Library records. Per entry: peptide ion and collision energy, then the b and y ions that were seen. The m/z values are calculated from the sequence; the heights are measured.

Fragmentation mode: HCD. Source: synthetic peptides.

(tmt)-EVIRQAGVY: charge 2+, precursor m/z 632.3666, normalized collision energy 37
- m/z 182.081 I 51.3 y1+
- m/z 281.150 I 13.7 y2+
- m/z 359.213 I 65.0 b1+
- m/z 364.237 I 60.0 b4++
- m/z 428.266 I 21.3 b5++
- m/z 458.281 I 100.0 b2+
- m/z 463.785 I 12.5 b6++
- m/z 492.295 I 76.3 b7++
- m/z 537.267 I 3.8 y5+
- m/z 541.830 I 41.3 b8++
- m/z 571.365 I 92.5 b3+
- m/z 693.368 I 21.3 y6+
- m/z 727.466 I 27.5 b4+
- m/z 806.452 I 32.5 y7+
- m/z 905.520 I 87.5 y8+
- m/z 983.584 I 25.0 b7+

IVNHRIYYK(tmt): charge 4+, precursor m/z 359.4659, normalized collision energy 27
- m/z 310.685 I 20.0 b5++
- m/z 367.227 I 13.0 b6++
- m/z 370.220 I 10.0 y6+++
- m/z 376.276 I 100.0 y1+
- m/z 408.235 I 21.0 y7+++
- m/z 441.257 I 22.0 y8+++
- m/z 448.759 I 12.0 b7++
- m/z 486.297 I 11.0 y5++
- m/z 539.339 I 24.0 y2+
- m/z 554.827 I 41.0 y6++
- m/z 611.848 I 36.0 y7++
- m/z 620.363 I 7.0 b5+
- m/z 702.402 I 7.0 y3+

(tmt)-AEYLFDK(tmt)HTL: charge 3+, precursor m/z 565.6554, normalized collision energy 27
- m/z 233.150 I 22.6 y2+
- m/z 364.237 I 33.9 y4++
- m/z 370.208 I 17.7 y3+
- m/z 421.750 I 8.1 y5++
- m/z 430.250 I 9.7 b2+
- m/z 495.285 I 8.1 y6++
- m/z 551.827 I 1.6 y7++
- m/z 593.313 I 17.7 b3+
- m/z 663.379 I 100.0 b7++
- m/z 706.397 I 19.4 b4+
- m/z 727.466 I 4.8 y4+
- m/z 731.908 I 35.5 b8++
- m/z 842.493 I 8.1 y5+
- m/z 853.466 I 4.8 b5+
- m/z 968.493 I 21.0 b6+
- m/z 989.562 I 3.2 y6+

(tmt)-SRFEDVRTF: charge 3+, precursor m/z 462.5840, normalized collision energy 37
- m/z 166.086 I 29.9 y1+
- m/z 237.155 I 10.3 b2++
- m/z 267.134 I 8.2 y2+
- m/z 317.202 I 4.1 b1+
- m/z 423.235 I 6.2 y3+
- m/z 432.724 I 100.0 b5++
- m/z 482.258 I 10.3 b6++
- m/z 522.303 I 56.7 y4+
- m/z 637.330 I 18.6 y5+
- m/z 766.373 I 14.4 y6+
- m/z 913.441 I 9.3 y7+
- m/z 963.510 I 4.1 b6+

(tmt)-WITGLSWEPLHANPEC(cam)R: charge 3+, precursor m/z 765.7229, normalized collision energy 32
- m/z 175.119 I 25.0 y1+
- m/z 335.150 I 55.0 y2+
- m/z 416.250 I 54.0 b1+
- m/z 442.196 I 56.0 y7++
- m/z 464.192 I 2.0 y3+
- m/z 498.738 I 6.0 y8++
- m/z 529.334 I 45.0 b2+
- m/z 547.264 I 13.0 y9++
- m/z 561.245 I 63.0 y4+
- m/z 630.381 I 31.0 b3+
- m/z 675.288 I 57.0 y5+
- m/z 687.403 I 73.0 b4+
- m/z 746.325 I 100.0 y6+
- m/z 775.422 I 2.0 b11++

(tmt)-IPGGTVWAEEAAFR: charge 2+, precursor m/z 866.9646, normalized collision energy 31
- m/z 175.119 I 5.0 y1+
- m/z 343.254 I 100.0 b1+
- m/z 440.307 I 1.0 b2+
- m/z 464.262 I 8.0 y4+
- m/z 497.328 I 1.0 b3+
- m/z 593.304 I 6.0 y5+
- m/z 655.398 I 2.0 b5+
- m/z 695.841 I 11.0 y13++
- m/z 722.347 I 2.0 y6+
- m/z 754.466 I 4.0 b6+
- m/z 793.384 I 4.0 y7+
- m/z 940.545 I 2.0 b7+
- m/z 979.463 I 5.0 y8+
- m/z 1011.582 I 1.0 b8+
- m/z 1078.532 I 2.0 y9+
- m/z 1140.625 I 1.0 b9+
- m/z 1269.668 I 1.0 b10+
- m/z 1293.622 I 1.0 y12+
- m/z 1390.675 I 32.0 y13+

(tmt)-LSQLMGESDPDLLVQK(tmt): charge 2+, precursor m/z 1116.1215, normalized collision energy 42
- m/z 343.254 I 65.0 b1+
- m/z 376.276 I 79.0 y1+
- m/z 430.286 I 51.0 b2+
- m/z 504.334 I 61.0 y2+
- m/z 558.345 I 100.0 b3+
- m/z 603.403 I 26.0 y3+
- m/z 671.429 I 63.0 b4+
- m/z 716.487 I 15.0 y4+
- m/z 802.469 I 29.0 b5+
- m/z 829.571 I 20.0 y5+
- m/z 859.491 I 16.0 b6+
- m/z 988.534 I 13.0 b7+
- m/z 1041.651 I 19.0 y7+
- m/z 1190.592 I 25.0 b9+
- m/z 1402.672 I 6.0 b11+

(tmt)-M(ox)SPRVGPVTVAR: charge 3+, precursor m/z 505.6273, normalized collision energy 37
- m/z 175.119 I 80.0 y1+
- m/z 321.700 I 20.0 y6++
- m/z 446.272 I 30.0 y4+
- m/z 464.238 I 10.0 b2+
- m/z 526.322 I 100.0 y10++
- m/z 545.341 I 20.0 y5+
- m/z 569.838 I 50.0 y11++
- m/z 585.829 I 10.0 b9++
- m/z 642.393 I 30.0 y6+
- m/z 699.415 I 40.0 y7+
- m/z 798.483 I 20.0 y8+

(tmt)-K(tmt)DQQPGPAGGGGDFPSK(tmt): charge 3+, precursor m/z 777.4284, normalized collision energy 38
- m/z 280.684 I 5.0 y3++
- m/z 294.218 I 5.0 b1++
- m/z 351.731 I 100.0 b2++
- m/z 376.276 I 34.0 y1+
- m/z 415.760 I 32.0 b3++
- m/z 463.308 I 22.0 y2+
- m/z 479.790 I 44.0 b4++
- m/z 528.316 I 10.0 b5++
- m/z 556.827 I 25.0 b6++
- m/z 560.361 I 87.0 y3+
- m/z 587.428 I 13.0 b1+
- m/z 605.353 I 3.0 b7++
- m/z 609.819 I 2.0 y11++
- m/z 640.872 I 4.0 b8++
- m/z 669.383 I 2.0 b9++
- m/z 686.857 I 2.0 y13++
- m/z 697.893 I 1.0 b10++
- m/z 702.455 I 44.0 b2+
- m/z 707.429 I 39.0 y4+
- m/z 812.428 I 3.0 b13++
- m/z 822.456 I 4.0 y5+
- m/z 830.514 I 19.0 b3+
- m/z 879.477 I 4.0 y6+
- m/z 936.499 I 4.0 y7+
- m/z 958.572 I 20.0 b4+
- m/z 993.520 I 5.0 y8+
- m/z 1050.542 I 10.0 y9+
- m/z 1055.625 I 2.0 b5+
- m/z 1112.646 I 4.0 b6+
- m/z 1121.579 I 4.0 y10+
- m/z 1218.632 I 3.0 y11+
- m/z 1275.653 I 2.0 y12+
- m/z 1372.706 I 3.0 y13+

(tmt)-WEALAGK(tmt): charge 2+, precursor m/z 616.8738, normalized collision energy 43
- m/z 376.276 I 32.0 y1+
- m/z 416.250 I 51.0 b1+
- m/z 433.297 I 71.0 y2+
- m/z 504.334 I 74.0 y3+
- m/z 545.292 I 100.0 b2+
- m/z 616.329 I 92.0 b3+
- m/z 617.418 I 32.0 y4+
- m/z 688.456 I 42.0 y5+
- m/z 729.413 I 53.0 b4+
- m/z 800.450 I 26.0 b5+
- m/z 817.498 I 31.0 y6+
- m/z 857.472 I 8.0 b6+

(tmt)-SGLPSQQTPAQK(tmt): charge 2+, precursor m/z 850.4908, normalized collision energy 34
- m/z 317.202 I 13.0 b1+
- m/z 374.224 I 33.0 b2+
- m/z 376.276 I 27.0 y1+
- m/z 487.308 I 100.0 b3+
- m/z 504.334 I 15.0 y2+
- m/z 515.298 I 2.0 y7++
- m/z 575.371 I 4.0 y3+
- m/z 584.361 I 3.0 b4+
- m/z 607.341 I 8.0 y9++
- m/z 663.883 I 2.0 y10++
- m/z 671.393 I 9.0 b5+
- m/z 672.424 I 84.0 y4+
- m/z 773.472 I 22.0 y5+
- m/z 799.451 I 12.0 b6+
- m/z 901.530 I 9.0 y6+
- m/z 927.510 I 14.0 b7+
- m/z 1028.557 I 20.0 b8+
- m/z 1029.589 I 7.0 y7+
- m/z 1116.621 I 4.0 y8+
- m/z 1196.647 I 4.0 b10+
- m/z 1213.674 I 33.0 y9+
- m/z 1324.706 I 3.0 b11+
- m/z 1383.779 I 2.0 y11+

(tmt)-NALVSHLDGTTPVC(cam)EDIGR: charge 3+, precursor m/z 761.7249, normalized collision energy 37
- m/z 175.119 I 34.0 y1+
- m/z 232.140 I 6.0 y2+
- m/z 344.213 I 7.0 b1+
- m/z 345.224 I 49.0 y3+
- m/z 375.166 I 2.0 y6++
- m/z 415.250 I 22.0 b2+
- m/z 426.250 I 36.0 b6++
- m/z 460.251 I 9.0 y4+
- m/z 473.227 I 5.0 y8++
- m/z 482.793 I 12.0 b7++
- m/z 528.334 I 49.0 b3+
- m/z 540.306 I 32.0 b8++
- m/z 568.817 I 15.0 b9++
- m/z 589.294 I 5.0 y5+
- m/z 619.341 I 3.0 b10++
- m/z 627.403 I 57.0 b4+
- m/z 714.435 I 100.0 b5+
- m/z 749.325 I 17.0 y6+
- m/z 848.393 I 8.0 y7+
- m/z 851.494 I 9.0 b6+
- m/z 945.446 I 65.0 y8+
- m/z 970.481 I 2.0 y18++
- m/z 1046.494 I 13.0 y9+
- m/z 1147.541 I 9.0 y10+
- m/z 1204.563 I 28.0 y11+
- m/z 1319.590 I 29.0 y12+
- m/z 1432.674 I 10.0 y13+